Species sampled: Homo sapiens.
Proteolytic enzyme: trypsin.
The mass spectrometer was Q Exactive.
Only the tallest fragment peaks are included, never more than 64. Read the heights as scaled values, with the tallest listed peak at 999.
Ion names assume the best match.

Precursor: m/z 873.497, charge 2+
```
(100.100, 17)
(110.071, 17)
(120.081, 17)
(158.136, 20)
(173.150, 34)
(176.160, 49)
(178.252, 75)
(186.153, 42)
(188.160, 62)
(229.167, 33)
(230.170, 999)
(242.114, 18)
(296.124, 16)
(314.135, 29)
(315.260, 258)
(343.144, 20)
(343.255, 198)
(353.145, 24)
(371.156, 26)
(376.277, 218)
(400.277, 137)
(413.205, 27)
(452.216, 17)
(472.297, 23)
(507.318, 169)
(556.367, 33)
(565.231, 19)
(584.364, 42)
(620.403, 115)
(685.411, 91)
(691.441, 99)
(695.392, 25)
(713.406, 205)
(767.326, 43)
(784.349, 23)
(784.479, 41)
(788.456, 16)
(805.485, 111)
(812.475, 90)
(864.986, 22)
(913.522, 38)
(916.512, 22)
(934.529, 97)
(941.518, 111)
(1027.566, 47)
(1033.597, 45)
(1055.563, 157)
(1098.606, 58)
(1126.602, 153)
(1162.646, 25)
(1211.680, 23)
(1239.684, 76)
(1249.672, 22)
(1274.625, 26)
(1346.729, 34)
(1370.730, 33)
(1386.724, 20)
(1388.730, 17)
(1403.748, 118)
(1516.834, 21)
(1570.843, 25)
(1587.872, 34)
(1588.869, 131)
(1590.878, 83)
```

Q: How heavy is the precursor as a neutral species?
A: A neutral mass of 1744.979 Da follows from (m/z − 1.00728) × 2.

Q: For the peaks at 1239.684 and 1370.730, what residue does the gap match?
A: The distance between the peaks is 131.046, which fits the residue mass of methionine (M), 131.040.

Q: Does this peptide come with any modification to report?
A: Yes. What should be reported: a TMT 6/10/11-plex tag on the N-terminus and a TMT 6/10/11-plex tag on K12.

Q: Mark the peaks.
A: 230.170 cleaved tag | 242.114 internal-GPS | 296.124 internal-PSE-H2O | 314.135 internal-PSE | 315.260 a1+ | 343.255 b1+ | 371.156 internal-GPSE | 376.277 y1+ | 400.277 b2+ | 413.205 internal-PSEV | 507.318 y2+ | 556.367 a4+ | 584.364 b4+ | 620.403 y3+ | 685.411 a5+ | 691.441 y4+ | 695.392 b5-H2O+ | 713.406 b5+ | 784.479 a6+ | 788.456 y5-NH3+ | 805.485 y5+ | 812.475 b6+ | 864.986 prec-NH3++ | 913.522 a7+ | 916.512 y6-H2O+ | 934.529 y6+ | 941.518 b7+ | 1027.566 a8+ | 1033.597 y7+ | 1055.563 b8+ | 1098.606 a9+ | 1126.602 b9+ | 1162.646 y8+ | 1239.684 b10+ | 1249.672 y9+ | 1346.729 y10+ | 1370.730 b11+ | 1386.724 y11-NH3+ | 1403.748 y11+

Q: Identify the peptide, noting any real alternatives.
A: (+229.16)-IGPSEVENALMK(+229.16)
Conf.: 99%
Close rivals: none